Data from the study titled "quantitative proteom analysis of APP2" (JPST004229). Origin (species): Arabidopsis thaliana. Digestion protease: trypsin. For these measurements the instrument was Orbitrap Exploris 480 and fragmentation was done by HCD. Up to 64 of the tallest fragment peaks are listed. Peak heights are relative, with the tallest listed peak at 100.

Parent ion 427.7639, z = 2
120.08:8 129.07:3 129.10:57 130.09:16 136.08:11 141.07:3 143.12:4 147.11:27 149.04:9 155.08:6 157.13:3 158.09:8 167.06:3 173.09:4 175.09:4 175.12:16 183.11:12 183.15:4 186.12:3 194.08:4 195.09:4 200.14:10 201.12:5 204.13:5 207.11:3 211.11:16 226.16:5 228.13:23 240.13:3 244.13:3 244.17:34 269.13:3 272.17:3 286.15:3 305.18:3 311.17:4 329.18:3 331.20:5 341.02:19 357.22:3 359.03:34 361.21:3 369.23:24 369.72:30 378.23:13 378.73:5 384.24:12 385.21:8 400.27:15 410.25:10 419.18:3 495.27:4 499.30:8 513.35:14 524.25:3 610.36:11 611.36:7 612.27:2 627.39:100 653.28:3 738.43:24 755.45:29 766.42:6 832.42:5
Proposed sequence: VQNIRPK
Estimated probability: 99%
Modified residues: none
Molecular formula: C37H67N13O10
Monoisotopic mass: 853.5134 Da
Mass error: -0.2 ppm
Explained intensity: 60%
Cleavages seen: 6 of 6
Protein: Phosphomannomutase (PMM, O80840)
Protein positions: 151-157
Protein's organism: Arabidopsis thaliana
Annotation: 627.39 [y5], 129.10 [y1-18], 244.17 [y2], 369.72 [y6-17(2+)], 755.45 [y6], 147.11 [y1], 738.43 [y6-17], 228.13 [b2], 130.09 [y1-17], 211.11 [b2-17], 400.27 [y3], 513.35 [y4], 378.23 [y6(2+)], 384.24 [int. NIR], 610.36 [y5-17], 200.14 [a2], 611.36 [b5], 226.16 [y2-18]